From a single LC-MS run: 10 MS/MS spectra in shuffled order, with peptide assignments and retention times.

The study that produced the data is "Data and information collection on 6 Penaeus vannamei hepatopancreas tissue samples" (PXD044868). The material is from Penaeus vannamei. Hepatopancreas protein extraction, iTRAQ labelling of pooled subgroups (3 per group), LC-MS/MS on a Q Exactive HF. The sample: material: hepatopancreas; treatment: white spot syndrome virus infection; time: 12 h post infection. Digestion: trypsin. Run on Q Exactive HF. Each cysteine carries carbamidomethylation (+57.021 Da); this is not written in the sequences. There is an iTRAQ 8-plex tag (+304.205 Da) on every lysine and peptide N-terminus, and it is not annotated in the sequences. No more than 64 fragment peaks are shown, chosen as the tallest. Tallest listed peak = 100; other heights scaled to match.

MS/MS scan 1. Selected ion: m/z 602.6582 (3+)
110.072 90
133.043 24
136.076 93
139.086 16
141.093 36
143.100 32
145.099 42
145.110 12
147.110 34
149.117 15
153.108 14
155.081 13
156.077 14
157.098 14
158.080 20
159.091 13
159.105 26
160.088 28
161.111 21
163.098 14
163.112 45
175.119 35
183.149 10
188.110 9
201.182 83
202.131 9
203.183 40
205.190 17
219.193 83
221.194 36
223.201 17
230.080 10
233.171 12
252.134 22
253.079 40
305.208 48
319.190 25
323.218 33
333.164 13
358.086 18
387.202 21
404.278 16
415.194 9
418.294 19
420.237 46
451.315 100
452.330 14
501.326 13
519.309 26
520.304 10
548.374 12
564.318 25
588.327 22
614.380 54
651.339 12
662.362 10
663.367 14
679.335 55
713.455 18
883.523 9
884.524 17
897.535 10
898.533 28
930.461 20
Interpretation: DVCPPGYVYK
Chance of being right: 0.99
Peaks accounted for: 451.315 = y1, 136.076 = immonium Y, 679.335 = b3, 614.380 = y2, 305.208 = intact tag, 420.237 = b1, 519.309 = b2, 564.318 = y7++, 133.043 = immonium C(cam), 252.134 = internal PPG, 930.461 = b6, 713.455 = y3, 651.339 = a3, 415.194 = internal PPGY
RT (min): 34.0

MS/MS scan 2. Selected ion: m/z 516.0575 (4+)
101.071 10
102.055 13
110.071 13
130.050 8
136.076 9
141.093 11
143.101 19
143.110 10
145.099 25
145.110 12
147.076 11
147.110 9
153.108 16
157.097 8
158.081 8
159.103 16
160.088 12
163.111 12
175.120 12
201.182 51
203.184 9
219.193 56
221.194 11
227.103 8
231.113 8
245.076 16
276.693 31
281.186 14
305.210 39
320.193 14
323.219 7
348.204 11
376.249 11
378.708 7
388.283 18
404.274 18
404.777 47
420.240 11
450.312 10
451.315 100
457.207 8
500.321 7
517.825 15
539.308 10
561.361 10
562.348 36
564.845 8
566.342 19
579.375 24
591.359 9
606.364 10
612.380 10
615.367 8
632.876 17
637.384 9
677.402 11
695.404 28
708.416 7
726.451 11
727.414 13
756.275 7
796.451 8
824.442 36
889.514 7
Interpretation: AKPEFTAAADK
Chance of being right: 0.99
Peaks accounted for: 451.315 = y1, 404.777 = b2++, 305.210 = intact tag, 566.342 = y2, 632.876 = b6-H2O++, 517.825 = b4++, 102.055 = immonium E, 677.402 = b7++, 376.249 = b1, 591.359 = b5++, 637.384 = y3, 708.416 = y4
RT (min): 28.2

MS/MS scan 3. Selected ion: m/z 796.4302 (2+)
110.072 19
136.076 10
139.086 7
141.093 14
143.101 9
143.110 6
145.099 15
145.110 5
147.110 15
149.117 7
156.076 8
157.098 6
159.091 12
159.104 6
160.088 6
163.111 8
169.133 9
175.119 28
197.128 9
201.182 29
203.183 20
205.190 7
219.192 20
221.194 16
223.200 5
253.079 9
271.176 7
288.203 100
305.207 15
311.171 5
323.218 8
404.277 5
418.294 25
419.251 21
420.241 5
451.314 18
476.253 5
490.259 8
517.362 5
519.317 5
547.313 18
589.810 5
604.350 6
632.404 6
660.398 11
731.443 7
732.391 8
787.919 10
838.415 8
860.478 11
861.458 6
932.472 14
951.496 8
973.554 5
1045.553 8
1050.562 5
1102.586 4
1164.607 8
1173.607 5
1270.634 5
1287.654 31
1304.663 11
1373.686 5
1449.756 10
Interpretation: NQLAELESDLR
Chance of being right: 0.99
Peaks accounted for: 288.203 = y2, 1287.654 = b9-NH3, 175.119 = y1, 419.251 = b1, 547.313 = b2, 932.472 = y8, 1304.663 = b9, 860.478 = b5, 660.398 = b3, 787.919 = prec-NH3++, 1045.553 = y9, 732.391 = y6, 490.259 = y4, 731.443 = b4, 271.176 = y2-NH3, 632.404 = a3, 1173.607 = y10, 519.317 = a2, 973.554 = b6, 1102.586 = b7
RT (min): 46.4

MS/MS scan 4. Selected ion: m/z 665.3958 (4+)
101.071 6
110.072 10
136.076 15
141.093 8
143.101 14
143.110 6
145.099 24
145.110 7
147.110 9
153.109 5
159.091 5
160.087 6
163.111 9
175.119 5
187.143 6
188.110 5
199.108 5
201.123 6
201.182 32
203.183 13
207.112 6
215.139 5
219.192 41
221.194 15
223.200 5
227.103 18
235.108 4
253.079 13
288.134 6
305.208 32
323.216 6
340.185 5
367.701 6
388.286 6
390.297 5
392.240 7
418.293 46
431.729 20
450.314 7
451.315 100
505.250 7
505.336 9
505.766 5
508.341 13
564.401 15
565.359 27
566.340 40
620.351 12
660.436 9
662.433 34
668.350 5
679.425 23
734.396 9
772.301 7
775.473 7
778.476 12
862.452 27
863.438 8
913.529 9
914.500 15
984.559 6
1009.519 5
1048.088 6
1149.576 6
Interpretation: IFVGGLKPELSDDDIK
Chance of being right: 0.99
Peaks accounted for: 451.315 = y1, 418.293 = b1, 662.433 = b7++, 565.359 = b2, 679.425 = y3, 564.401 = y2, 778.476 = b5, 660.436 = internal GGLK, 775.473 = b9++, 1048.088 = b14++, 390.297 = a1, 668.350 = y9++, 340.185 = internal PEL
RT (min): 47.3

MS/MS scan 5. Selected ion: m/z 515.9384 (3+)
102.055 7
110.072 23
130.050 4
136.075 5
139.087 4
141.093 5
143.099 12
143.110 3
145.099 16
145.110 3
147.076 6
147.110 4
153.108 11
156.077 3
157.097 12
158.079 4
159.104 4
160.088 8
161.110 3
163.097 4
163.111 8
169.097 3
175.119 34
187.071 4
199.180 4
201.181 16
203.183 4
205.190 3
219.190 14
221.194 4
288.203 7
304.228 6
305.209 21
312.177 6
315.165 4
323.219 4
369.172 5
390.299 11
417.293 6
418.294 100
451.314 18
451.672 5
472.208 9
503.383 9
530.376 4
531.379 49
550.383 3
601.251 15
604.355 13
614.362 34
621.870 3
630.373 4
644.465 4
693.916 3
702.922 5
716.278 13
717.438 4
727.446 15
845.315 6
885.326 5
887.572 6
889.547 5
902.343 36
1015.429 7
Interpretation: LLIGEDECHR
Chance of being right: 0.99
Peaks accounted for: 418.294 = b1, 531.379 = b2, 902.343 = y7, 175.119 = y1, 110.072 = immonium H, 601.251 = y4, 716.278 = y5, 390.299 = a1, 503.383 = a2, 472.208 = y3, 102.055 = immonium E, 1015.429 = y8, 312.177 = y2, 845.315 = y6, 451.672 = y7++, 885.326 = y7-NH3, 187.071 = internal GE, 644.465 = b3
RT (min): 33.2

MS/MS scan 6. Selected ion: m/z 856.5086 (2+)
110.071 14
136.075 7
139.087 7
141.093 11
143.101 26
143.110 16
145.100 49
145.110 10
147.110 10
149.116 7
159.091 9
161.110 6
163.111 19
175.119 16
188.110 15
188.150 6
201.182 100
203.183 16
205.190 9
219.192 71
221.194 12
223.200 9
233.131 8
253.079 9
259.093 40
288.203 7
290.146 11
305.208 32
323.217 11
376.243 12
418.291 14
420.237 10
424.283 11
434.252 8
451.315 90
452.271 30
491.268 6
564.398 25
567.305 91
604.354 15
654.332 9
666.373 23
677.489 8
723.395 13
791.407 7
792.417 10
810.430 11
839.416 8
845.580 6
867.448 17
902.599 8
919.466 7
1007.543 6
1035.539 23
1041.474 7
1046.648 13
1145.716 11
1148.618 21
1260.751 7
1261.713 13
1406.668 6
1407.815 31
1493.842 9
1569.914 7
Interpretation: FDVGSGPAIIK
Chance of being right: 0.99
Peaks accounted for: 567.305 = b2, 451.315 = y1, 564.398 = y2, 666.373 = b3, 1035.539 = b8, 1148.618 = b9, 867.448 = b6, 1261.713 = b10, 1046.648 = y8, 723.395 = b4, 424.283 = a1, 1145.716 = y9, 810.430 = b5, 792.417 = b5-H2O, 902.599 = y6, 677.489 = y3, 1260.751 = y10, 845.580 = y5, 1007.543 = a8
RT (min): 41.6

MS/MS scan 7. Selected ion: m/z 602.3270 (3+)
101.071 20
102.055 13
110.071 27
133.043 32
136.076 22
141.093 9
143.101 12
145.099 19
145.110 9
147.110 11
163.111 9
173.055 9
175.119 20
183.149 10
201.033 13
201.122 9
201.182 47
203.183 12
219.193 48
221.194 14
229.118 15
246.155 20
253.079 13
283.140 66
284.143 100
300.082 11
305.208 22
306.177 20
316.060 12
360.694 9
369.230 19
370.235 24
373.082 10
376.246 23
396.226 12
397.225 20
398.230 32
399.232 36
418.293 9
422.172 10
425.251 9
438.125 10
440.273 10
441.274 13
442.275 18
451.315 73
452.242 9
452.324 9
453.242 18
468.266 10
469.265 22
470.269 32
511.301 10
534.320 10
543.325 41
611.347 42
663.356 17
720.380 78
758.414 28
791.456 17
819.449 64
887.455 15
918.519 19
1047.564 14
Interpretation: ATGEGVVEFCK
Chance of being right: 0.99
Peaks accounted for: 720.380 = b5, 451.315 = y1, 819.449 = b6, 611.347 = y2, 133.043 = immonium C(cam), 758.414 = y3, 376.246 = b1, 306.177 = y2++, 918.519 = b7, 663.356 = b4, 791.456 = a6, 887.455 = y4, 1047.564 = b8, 102.055 = immonium E, 534.320 = b3
RT (min): 34.8

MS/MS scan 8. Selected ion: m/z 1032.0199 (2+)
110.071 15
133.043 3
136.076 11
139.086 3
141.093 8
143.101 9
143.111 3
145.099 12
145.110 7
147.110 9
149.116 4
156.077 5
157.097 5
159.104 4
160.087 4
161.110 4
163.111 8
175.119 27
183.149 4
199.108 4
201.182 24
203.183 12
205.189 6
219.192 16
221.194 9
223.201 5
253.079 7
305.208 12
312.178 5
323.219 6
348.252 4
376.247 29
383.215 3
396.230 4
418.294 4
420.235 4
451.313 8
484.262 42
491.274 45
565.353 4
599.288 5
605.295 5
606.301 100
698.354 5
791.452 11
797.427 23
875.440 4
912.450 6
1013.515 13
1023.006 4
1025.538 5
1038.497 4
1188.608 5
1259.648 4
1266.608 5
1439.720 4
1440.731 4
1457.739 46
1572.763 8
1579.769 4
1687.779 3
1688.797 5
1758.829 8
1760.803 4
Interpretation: ADDPTAYIDVVDTAHR
Chance of being right: 0.99
Peaks accounted for: 606.301 = b3, 1457.739 = y13, 491.274 = b2, 484.262 = y4, 376.247 = b1, 175.119 = y1, 797.427 = y7, 110.071 = immonium H, 136.076 = immonium Y, 1572.763 = y14, 912.450 = y8, 599.288 = y5, 1188.608 = y10, 312.178 = y2, 1025.538 = y9, 1266.608 = b9, 698.354 = y6, 875.440 = b6, 1023.006 = prec-H2O++, 1440.731 = y13-H2O M+1, 1038.497 = b7, 348.252 = a1, 1439.720 = y13-H2O, 199.108 = internal PT, 1579.769 = b12, 1259.648 = y11, 1687.779 = y15, 383.215 = y3
RT (min): 41.8

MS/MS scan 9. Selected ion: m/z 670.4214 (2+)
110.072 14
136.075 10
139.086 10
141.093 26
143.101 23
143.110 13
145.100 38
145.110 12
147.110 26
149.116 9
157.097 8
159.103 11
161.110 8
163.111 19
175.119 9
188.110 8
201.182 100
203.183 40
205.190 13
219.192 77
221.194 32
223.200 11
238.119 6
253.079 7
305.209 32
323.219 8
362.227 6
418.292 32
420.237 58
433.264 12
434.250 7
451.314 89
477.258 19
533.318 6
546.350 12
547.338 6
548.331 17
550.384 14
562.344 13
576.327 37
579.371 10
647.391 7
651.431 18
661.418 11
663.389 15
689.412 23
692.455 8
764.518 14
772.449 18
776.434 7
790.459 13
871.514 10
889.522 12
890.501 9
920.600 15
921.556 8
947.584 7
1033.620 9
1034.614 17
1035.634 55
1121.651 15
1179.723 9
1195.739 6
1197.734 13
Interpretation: DGVLTVK
Chance of being right: 0.99
Peaks accounted for: 451.314 = y1, 420.237 = b1, 576.327 = b3, 305.209 = intact tag, 689.412 = b4, 477.258 = b2, 651.431 = y3, 772.449 = b5-H2O, 548.331 = a3, 920.600 = y6, 550.384 = y2, 764.518 = y4, 790.459 = b5, 889.522 = b6, 661.418 = prec-H2O++, 871.514 = b6-H2O
RT (min): 30.8

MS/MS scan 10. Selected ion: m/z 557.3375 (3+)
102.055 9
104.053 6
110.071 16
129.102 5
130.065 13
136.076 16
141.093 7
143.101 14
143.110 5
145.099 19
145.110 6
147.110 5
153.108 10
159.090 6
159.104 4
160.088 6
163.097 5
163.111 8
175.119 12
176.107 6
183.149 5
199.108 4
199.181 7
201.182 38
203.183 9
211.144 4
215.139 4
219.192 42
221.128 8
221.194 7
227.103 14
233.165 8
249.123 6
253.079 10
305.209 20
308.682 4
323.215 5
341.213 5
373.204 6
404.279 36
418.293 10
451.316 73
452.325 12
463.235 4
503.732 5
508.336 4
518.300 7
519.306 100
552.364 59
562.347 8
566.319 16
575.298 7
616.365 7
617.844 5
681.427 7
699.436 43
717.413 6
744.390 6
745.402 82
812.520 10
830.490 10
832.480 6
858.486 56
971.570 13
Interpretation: VDPELIFTK
Chance of being right: 0.99
Peaks accounted for: 519.306 = b2, 745.402 = b4, 451.316 = y1, 552.364 = y2, 858.486 = b5, 699.436 = y3, 404.279 = b1, 227.103 = internal PE, 971.570 = b6, 830.490 = a5, 812.520 = y4, 102.055 = immonium E, 221.128 = internal FT-CO, 681.427 = y3-H2O, 616.365 = b3, 249.123 = internal FT, 341.213 = y3-H2O++, 199.108 = internal PE-CO
RT (min): 47.9